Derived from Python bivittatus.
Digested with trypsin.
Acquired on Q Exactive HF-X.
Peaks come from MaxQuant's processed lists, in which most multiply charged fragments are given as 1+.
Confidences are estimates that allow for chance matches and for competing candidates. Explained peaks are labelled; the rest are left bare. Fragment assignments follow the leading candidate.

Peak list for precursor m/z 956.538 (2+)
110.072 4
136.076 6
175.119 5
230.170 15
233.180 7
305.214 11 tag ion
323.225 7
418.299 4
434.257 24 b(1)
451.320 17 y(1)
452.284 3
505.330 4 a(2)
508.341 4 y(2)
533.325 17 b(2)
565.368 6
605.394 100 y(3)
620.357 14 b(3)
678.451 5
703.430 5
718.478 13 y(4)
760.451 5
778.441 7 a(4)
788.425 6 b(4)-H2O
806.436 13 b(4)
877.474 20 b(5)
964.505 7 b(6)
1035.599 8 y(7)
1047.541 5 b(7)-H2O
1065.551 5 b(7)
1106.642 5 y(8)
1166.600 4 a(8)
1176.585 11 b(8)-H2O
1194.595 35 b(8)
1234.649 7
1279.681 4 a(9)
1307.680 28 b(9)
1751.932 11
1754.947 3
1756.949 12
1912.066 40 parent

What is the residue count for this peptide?
It contains 12 residues.

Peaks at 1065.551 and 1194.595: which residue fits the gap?
The peaks are 129.044 apart, matching glutamate (E) with residue mass 129.043.

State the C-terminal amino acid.
Lysine, written K.

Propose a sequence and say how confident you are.
[TMTpro]-EVSWASTEIPGK[TMTpro] (prob. 99%)

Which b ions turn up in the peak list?
b1, b2, b3, b4, b5, b6, b7, b8 and b9.